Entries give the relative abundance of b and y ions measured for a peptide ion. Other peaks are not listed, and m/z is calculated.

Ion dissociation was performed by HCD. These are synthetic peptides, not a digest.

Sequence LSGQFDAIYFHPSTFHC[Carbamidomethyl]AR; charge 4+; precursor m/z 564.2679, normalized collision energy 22
201.123 100 b2
258.145 10 b3
386.203 10 b4
474.884 9 y11+++
488.227 15 y8++
536.258 45 y13+++
556.756 15 y9++
574.600 13 y14+++
623.623 50 y15+++
630.291 22 y10++
685.316 58 y17+++
711.822 70 y11++
714.327 73 y18+++
768.364 25 y12++
803.883 28 y13++
861.396 51 y14++
934.930 47 y15++
975.447 12 y8

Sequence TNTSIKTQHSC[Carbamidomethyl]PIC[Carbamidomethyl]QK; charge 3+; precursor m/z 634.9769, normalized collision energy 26
147.113 4 y1
216.098 41 b2
317.146 9 b3
435.202 5 y3
506.265 14 b9++
515.234 11 y8++
549.781 19 b10++
629.787 33 y10++
629.796 33 b11++
645.339 37 y5
693.834 34 y11++
734.864 4 b13++
750.377 26 y12++
793.893 55 y13++
805.370 15 y6
814.880 9 b14++
844.416 100 y14++
878.909 9 b15++
892.402 21 y7
901.438 4 y15++
1011.522 3 b9

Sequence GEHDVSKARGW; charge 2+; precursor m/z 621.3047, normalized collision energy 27
324.130 20 b3
439.157 29 b4
489.257 11 y4
490.749 10 b9++
519.260 5 b10++
528.273 100 y9++
538.226 23 b5
592.794 5 y10++
617.352 5 y5
625.258 7 b6
704.384 41 y6
803.452 29 y7
918.479 43 y8

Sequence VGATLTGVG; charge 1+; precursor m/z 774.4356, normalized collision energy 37
157.097 100 b2
175.108 29 y2
228.134 83 b3
232.129 11 y3
329.182 69 b4
333.177 16 y4
442.266 12 b5
446.261 4 y5
543.314 6 b6
600.335 14 b7
699.404 2 b8

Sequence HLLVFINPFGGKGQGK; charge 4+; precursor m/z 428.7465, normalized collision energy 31
147.113 12 y1
204.134 9 y2
251.150 45 b2
292.496 13 y9+++
316.180 13 y7++
364.234 38 b3
389.214 21 y4
389.714 20 y8++
438.240 100 y9++
463.303 66 b4
495.262 31 y10++
517.309 2 y5
551.804 2 y11++
574.331 5 y6
610.371 69 b5
631.352 51 y7
723.455 9 b6
778.421 30 y8
875.473 14 y9

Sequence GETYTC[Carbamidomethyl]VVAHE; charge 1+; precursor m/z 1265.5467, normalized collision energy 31
285.119 100 y2
288.119 11 b3
356.156 60 y3
451.182 8 b4
455.225 60 y4
552.230 14 b5
554.293 22 y5
712.261 16 b6
714.324 19 y6
811.329 27 b7
815.372 22 y7
910.398 18 b8
978.435 7 y8
981.435 14 b9
1079.483 7 y9
1118.494 27 b10

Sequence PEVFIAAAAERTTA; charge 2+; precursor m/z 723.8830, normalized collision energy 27
227.103 63 b2
326.171 71 b3
448.251 5 y4
473.239 48 b4
577.294 9 y5
578.311 8 b11++
586.324 22 b5
628.835 8 b12++
648.331 24 y6
657.361 21 b6
679.359 11 b13++
719.368 40 y7
728.398 9 b7
790.405 54 y8
799.435 7 b8
861.442 100 y9
870.472 2 b9
974.527 38 y10
1121.595 46 y11
1155.616 2 b11
1220.663 27 y12
1349.706 5 y13